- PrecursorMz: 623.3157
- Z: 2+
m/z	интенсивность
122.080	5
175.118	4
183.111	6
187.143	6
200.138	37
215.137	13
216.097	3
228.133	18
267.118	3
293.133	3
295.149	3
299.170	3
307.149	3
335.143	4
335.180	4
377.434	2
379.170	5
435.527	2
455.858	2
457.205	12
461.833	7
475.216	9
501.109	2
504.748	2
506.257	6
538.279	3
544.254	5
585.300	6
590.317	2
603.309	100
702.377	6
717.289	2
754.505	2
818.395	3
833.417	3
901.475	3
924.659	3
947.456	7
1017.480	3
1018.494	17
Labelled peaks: 506.257 (y4) | 603.309 (y5 +P) | 702.377 (y6 +V) | 833.417 (y7 +M) | 947.456 (y8 +N) | 1018.494 (y9 +A) | 228.133 (b2 +NI) | 299.170 (b3 +A) | 544.254 (b5 +NM) | 585.300 (y5-H2O) | 200.138 (a2) | 457.205 (int(PPFD))
Ranked matches: {"NIANMVPPFDK": "99%"}
Calculated monoisotopic mass: 1244.6223 Da
Mass error: -4.4 ppm
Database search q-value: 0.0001
Residues the ladder does not order: N1-I2, P8-K11

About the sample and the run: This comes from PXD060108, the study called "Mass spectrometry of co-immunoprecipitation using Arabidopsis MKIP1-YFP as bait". Sample: Arabidopsis thaliana. Sample conditions: strain: Col-0; extract: anti-YFP co-immunoprecipitate. Peptides were generated by digestion with trypsin. The mass spectrometer was Q Exactive. Fragments with a clear isotope pattern were recalculated as singly charged ions.